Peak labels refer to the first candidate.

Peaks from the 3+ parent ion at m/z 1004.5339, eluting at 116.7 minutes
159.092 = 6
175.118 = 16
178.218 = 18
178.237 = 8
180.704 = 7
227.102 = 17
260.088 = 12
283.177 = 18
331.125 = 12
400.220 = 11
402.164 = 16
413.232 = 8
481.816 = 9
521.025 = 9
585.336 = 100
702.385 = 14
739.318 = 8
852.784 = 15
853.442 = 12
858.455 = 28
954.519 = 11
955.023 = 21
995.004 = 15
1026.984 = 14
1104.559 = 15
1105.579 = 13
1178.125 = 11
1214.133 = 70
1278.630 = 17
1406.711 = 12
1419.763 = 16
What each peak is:
ion	m/z
y1	175.118
y5	585.336
y16++	954.519
b10	1104.559
b21++	1214.133
y3-NH3	400.220
int(PE)	227.102
imm(W)	159.092
y16++ isotope	955.023
Hits:
#1 VLPEPPRAEDQLWTAPELLRDPALER - 60%
#2 other - 40%

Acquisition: Taxonomy: Homo sapiens. The sample: material: retinal pigment epithelium, organelle-enriched fraction; clinical group: early AMD (Minnesota Grading System stage 2). Peptides were generated by digestion with trypsin. Measured on Orbitrap Fusion Lumos.